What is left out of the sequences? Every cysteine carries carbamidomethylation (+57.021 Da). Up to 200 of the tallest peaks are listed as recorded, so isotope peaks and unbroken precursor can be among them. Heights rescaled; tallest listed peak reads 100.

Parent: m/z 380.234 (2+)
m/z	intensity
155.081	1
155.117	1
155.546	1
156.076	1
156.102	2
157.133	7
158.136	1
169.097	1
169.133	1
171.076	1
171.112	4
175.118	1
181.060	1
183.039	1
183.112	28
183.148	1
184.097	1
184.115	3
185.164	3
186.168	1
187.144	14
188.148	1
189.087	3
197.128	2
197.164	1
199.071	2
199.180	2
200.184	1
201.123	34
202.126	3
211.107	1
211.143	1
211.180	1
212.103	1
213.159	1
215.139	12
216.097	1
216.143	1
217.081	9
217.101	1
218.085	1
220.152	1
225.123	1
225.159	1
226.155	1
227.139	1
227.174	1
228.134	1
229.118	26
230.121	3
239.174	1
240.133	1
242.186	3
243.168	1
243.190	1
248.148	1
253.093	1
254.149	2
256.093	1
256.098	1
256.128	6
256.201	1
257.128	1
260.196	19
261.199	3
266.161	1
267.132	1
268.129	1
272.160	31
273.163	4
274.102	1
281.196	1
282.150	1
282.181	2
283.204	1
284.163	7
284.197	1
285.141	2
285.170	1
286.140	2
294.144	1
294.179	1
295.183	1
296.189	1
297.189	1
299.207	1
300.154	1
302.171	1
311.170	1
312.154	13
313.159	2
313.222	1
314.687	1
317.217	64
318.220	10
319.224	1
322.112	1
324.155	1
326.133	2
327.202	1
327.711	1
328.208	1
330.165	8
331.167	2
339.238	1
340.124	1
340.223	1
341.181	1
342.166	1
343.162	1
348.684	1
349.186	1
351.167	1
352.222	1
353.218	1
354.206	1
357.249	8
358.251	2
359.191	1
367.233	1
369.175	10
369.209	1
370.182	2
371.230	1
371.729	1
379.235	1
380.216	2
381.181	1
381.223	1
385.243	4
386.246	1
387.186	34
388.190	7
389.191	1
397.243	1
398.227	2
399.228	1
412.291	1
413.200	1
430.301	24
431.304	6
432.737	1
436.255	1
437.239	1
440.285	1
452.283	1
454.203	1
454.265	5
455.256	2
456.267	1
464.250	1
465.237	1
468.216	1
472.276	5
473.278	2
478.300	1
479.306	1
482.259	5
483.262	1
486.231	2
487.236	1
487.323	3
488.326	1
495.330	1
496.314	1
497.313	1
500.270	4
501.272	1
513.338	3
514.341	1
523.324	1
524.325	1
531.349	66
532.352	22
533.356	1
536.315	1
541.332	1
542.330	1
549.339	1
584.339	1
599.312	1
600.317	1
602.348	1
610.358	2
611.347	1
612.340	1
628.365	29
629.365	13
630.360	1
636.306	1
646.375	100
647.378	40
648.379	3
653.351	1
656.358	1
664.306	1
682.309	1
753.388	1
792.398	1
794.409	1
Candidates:
1. LDTLGLK, near certain
PTMs: none; Molecular formula: C34H62N8O11; Monoisotopic mass: 758.4538 Da; Explained intensity: 80%; Backbone bonds with an ion: 5 of 6; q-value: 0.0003; Source protein: Large ribosomal subunit protein uL4 (rplD, Q9HWD6); Species: Pseudomonas aeruginosa; Measured neutral mass: 758.453 Da
Assigned peaks: 260.196 y2, 317.217 y3, 430.301 y4, 531.349 y5, 646.375 y6, 229.118 b2, 330.165 b3, 500.270 b5, 242.186 y2-H2O, 243.168 y2-NH3, 299.207 y3-H2O, 412.291 y4-H2O, 513.338 y5-H2O, 628.365 y6-H2O, 314.687 y6-H2O 2+, 211.107 b2-H2O, 312.154 b3-H2O, 482.259 b5-H2O, 201.123 a2, 302.171 a3, 472.276 a5, 371.230 p-H2O 2+, 171.112 LG internal, 187.144 TL-CO internal, 189.087 DT-CO internal, 197.128 TL-H2O internal, 199.071 DT-H2O internal, 215.139 TL internal, 217.081 DT internal, 254.149 TLG-H2O internal, 272.160 TLG internal, 284.197 LGL internal, 385.243 TLGL internal, 387.186 DTLG internal, 188.148 TL-CO internal 13C, 202.126 a2 13C, 216.143 TL internal 13C, 218.085 DT internal 13C, 230.121 b2 13C, 243.190 y2-H2O 13C, 261.199 y2 13C, 273.163 TLG internal 13C, 313.159 b3-H2O 13C, 318.220 y3 13C, 319.224 y3 13C2, 331.167 b3 13C, 371.729 p-H2O 2+ 13C, 386.246 TLGL internal 13C, 388.190 DTLG internal 13C, 389.191 DTLG internal 13C2, 431.304 y4 13C, 473.278 a5 13C, 483.262 b5-H2O 13C, 501.272 b5 13C, 514.341 y5-H2O 13C, 532.352 y5 13C, 533.356 y5 13C2, 629.365 y6-H2O 13C, 647.378 y6 13C, 648.379 y6 13C2

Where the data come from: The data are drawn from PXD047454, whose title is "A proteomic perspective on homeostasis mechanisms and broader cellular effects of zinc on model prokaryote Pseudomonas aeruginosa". The biological source of the sample is Pseudomonas aeruginosa PAO1. Sample conditions: material: cells; medium: M9 minimal medium; time: 16 h (mid-log phase). Digestion protease: trypsin. What were the spectra measured on? Q Exactive.